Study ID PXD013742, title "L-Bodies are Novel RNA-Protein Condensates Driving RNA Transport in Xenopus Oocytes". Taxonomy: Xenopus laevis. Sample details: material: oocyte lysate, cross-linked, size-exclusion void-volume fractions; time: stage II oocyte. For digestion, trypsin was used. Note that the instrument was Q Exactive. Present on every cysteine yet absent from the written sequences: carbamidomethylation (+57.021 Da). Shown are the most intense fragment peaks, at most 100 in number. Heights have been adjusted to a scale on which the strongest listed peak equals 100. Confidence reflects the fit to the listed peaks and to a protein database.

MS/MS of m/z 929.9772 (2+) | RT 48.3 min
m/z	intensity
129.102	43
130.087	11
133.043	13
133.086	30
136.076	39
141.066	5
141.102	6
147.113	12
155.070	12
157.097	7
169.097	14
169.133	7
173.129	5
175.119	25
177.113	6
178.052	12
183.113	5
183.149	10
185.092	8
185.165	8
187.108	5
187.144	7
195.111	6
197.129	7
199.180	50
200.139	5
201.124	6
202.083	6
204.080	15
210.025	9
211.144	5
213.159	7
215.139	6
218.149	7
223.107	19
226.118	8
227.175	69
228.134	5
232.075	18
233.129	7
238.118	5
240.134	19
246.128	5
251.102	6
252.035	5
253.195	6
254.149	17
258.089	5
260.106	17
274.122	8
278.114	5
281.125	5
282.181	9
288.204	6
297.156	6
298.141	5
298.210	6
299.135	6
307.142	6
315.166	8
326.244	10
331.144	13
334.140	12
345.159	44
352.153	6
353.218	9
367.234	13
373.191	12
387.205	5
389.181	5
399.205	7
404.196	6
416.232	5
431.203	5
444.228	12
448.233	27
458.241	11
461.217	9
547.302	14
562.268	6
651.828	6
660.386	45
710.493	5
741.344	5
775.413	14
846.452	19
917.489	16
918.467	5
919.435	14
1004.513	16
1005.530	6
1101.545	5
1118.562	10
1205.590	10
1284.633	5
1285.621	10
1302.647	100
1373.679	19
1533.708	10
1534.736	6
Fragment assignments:
* 175.12 = y1
* 288.20 = y2
* 448.23 = y3
* 547.30 = y4
* 660.39 = y5
* 775.41 = y6
* 846.45 = y7
* 917.49 = y8
* 1004.51 = y9
* 1118.56 = y10
* 1205.59 = y11
* 1302.65 = y12
* 651.83 = y12^2
* 1373.68 = y13
* 1533.71 = y14
* 227.18 = b2
* 326.24 = b3
* 431.20 = y3-NH3
* 1101.55 = y10-NH3
* 1284.63 = y12-H2O
* 1285.62 = y12-NH3
* 199.18 = a2
* 281.13 = int. PSN-H2O
* 299.14 = int. PSN
* 331.14 = int. VCA
* 373.19 = int. LVC
* 444.23 = int. LVCA
* 133.04 = imm(C(cam))
Proposed sequence: ILVCAPSNSAADLVCLR, probability 0.99
Chemical formula: C78H135N23O25S2
Calculated mass: 1857.9441 Da
Mass error: -2.3 ppm
Matched intensity: 44%
Bond coverage: 15 of 16
Precursor neutral mass: 1857.940 Da